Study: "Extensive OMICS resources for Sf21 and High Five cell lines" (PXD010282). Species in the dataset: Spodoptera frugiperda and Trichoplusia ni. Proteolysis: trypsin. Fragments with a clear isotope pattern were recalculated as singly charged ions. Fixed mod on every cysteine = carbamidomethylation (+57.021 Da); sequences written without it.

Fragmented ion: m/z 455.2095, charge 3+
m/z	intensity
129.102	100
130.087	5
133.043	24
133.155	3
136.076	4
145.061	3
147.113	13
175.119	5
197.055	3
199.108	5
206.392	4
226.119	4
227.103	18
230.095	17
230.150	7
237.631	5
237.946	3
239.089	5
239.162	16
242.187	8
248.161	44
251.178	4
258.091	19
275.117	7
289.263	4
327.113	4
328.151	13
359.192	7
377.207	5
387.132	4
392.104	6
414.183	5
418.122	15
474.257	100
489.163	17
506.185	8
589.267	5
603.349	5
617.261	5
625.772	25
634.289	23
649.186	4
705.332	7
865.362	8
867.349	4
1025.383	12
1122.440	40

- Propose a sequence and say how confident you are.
  LKPCCACPETK
Estimated confidence: 99%
Lower-ranked matches: none found

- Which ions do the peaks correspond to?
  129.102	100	y1-H2O
130.087	5	y1-NH3
133.043	24	C(cam) immonium
133.155	3	?
136.076	4	?
145.061	3	?
147.113	13	y1
175.119	5	?
197.055	3	?
199.108	5	internal PE-CO
206.392	4	?
226.119	4	?
227.103	18	internal PE
230.095	17	internal PC-CO
230.150	7	y2-H2O
237.631	5	y4++
237.946	3	?
239.089	5	?
239.162	16	?
242.187	8	b2
248.161	44	y2
251.178	4	?
258.091	19	internal PC
275.117	7	?
289.263	4	?
327.113	4	?
328.151	13	internal PET
359.192	7	y3-H2O
377.207	5	y3
387.132	4	internal CPE
392.104	6	internal CCA
414.183	5	?
418.122	15	internal PCC
474.257	100	y4
489.163	17	internal PCCA
506.185	8	?
589.267	5	?
603.349	5	?
617.261	5	y5-NH3
625.772	25	y10++
634.289	23	y5
649.186	4	internal PCCAC
705.332	7	y6
865.362	8	y7
867.349	4	?
1025.383	12	y8
1122.440	40	y9

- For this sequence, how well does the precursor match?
  The m/z should be 455.2104 in theory, so the error is -2.0 ppm.

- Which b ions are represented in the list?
  b2.

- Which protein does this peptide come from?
  Cytochrome c oxidase copper chaperone (SFRICE_022605, A0A2H1WXW4, Spodoptera frugiperda), residues 27 to 37.